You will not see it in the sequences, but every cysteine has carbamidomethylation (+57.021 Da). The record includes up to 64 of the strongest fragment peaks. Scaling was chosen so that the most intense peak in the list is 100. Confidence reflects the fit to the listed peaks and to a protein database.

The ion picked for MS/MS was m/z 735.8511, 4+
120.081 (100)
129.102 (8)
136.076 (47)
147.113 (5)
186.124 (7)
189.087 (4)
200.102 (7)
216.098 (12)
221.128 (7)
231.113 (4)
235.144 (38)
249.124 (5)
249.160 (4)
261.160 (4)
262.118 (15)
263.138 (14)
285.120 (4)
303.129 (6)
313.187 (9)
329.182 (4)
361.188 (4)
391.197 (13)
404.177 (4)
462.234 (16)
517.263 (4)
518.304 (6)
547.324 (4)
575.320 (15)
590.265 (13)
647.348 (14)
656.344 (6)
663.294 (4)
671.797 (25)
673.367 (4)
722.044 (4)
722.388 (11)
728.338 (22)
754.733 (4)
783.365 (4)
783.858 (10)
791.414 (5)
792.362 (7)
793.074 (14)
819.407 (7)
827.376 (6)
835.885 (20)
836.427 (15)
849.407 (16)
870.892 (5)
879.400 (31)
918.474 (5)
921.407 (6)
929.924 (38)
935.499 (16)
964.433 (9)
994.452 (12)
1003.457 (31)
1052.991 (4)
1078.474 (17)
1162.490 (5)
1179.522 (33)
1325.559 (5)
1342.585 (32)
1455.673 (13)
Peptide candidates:
#1 YVQALFNVFTSSQLYTNDSDERNTK	0.90
Mods: none; Elemental formula: C129H194N34O45; Monoisotopic mass: 2939.3937 Da; Matched intensity: 93%; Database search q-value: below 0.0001; Precursor neutral mass: 2939.375 Da; Stretches of unproven order: Y1-V2, S19-D20, R22-T24
Peak annotations: y1 147.113, y4 518.304, y5 647.348, y7 849.407, y8 964.433, y9 1078.474, y10 1179.522, y10^2 590.265, y11 1342.585, y11^2 671.797, y12 1455.673, y12^2 728.338, y13^2 792.362, y14^2 835.885, y15^2 879.400, y16^2 929.924, y17^2 1003.457, y18^2 1052.991, b2 263.138, b3 391.197, b4 462.234, b5 575.320, b6 722.388, b7 836.427, b8 935.499, y1-18 129.102, y10-17 1162.490, y11-17 1325.559, y13-18^2 783.365, y13-17^2 783.858, y14-17^2 827.376, y15-17^2 870.892, y16-17^2 921.407, y17-18^2 994.452, b7-17 819.407, b8-17 918.474, a2 235.144, a5 547.324, TS internal 189.087, QA internal 200.102, SQ internal 216.098, FT-28 internal 221.128, FT-18 internal 231.113, FT internal 249.124, LF internal 261.160, FN internal 262.118, SSQ-18 internal 285.120, SSQ internal 303.129, QAL internal 313.187, SQL internal 329.182, FNV internal 361.188, TSSQ internal 404.177, imm. F 120.081, imm. Y 136.076

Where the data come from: Proteins were digested with trypsin. The instrument in this experiment was Orbitrap Exploris 480; ions were fragmented by HCD.